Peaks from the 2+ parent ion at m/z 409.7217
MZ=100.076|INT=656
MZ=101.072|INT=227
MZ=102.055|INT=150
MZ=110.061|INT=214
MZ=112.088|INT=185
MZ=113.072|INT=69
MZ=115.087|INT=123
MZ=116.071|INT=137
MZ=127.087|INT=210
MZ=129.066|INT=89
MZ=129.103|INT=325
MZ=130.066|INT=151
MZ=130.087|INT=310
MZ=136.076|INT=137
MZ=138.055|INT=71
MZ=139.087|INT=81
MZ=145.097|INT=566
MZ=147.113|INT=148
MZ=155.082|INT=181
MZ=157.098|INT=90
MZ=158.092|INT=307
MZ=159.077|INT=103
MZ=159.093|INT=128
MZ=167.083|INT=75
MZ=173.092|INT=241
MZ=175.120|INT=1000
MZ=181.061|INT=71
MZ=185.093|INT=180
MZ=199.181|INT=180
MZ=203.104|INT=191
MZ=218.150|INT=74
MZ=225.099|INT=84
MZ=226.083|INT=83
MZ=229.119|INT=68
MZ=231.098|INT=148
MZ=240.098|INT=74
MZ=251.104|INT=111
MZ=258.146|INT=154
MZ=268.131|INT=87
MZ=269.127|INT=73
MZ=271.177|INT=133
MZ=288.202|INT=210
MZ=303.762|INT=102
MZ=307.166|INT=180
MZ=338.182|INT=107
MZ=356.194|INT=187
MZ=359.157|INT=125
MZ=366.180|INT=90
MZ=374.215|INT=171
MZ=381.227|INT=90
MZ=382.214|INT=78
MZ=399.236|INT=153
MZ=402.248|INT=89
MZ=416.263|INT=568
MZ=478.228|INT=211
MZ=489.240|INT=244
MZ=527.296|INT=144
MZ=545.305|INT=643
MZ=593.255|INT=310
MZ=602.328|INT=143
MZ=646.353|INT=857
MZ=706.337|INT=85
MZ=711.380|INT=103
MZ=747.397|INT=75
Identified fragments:
* 175.12 = y(1)
* 646.35 = y(5)
* 545.31 = y(4)
* 416.26 = y(3)
* 145.10 = a(2)
* 158.09 = y(1)-NH3
* 173.09 = b(2)
* 101.07 = Q immonium
* 288.20 = y(2)
* 203.10 = internal TT
* 112.09 = R-NH3 immonium
* 155.08 = b(2)-H2O
* 185.09 = internal TT-H2O
* 399.24 = y(3)-NH3
* 102.06 = E immonium
* 231.10 = internal TE
* 527.30 = y(4)-H2O
* 271.18 = y(2)-NH3
* 359.16 = internal TEQ
* 747.40 = y(6)
Assignment: ATTEQLR
Estimated probability: 99%
Close rivals: none
Modifications: none
Chemical formula: C33H59N11O13
Calculated monoisotopic mass: 817.4294 Da
Precursor mass error: -0.7 ppm
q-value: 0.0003

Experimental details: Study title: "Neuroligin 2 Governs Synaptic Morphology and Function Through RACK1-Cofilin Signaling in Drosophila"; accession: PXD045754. Species sampled: Drosophila melanogaster. The sample: extract: affinity pull-down. For digestion, trypsin was used. Acquisition details: instrument Q Exactive, fragmentation HCD.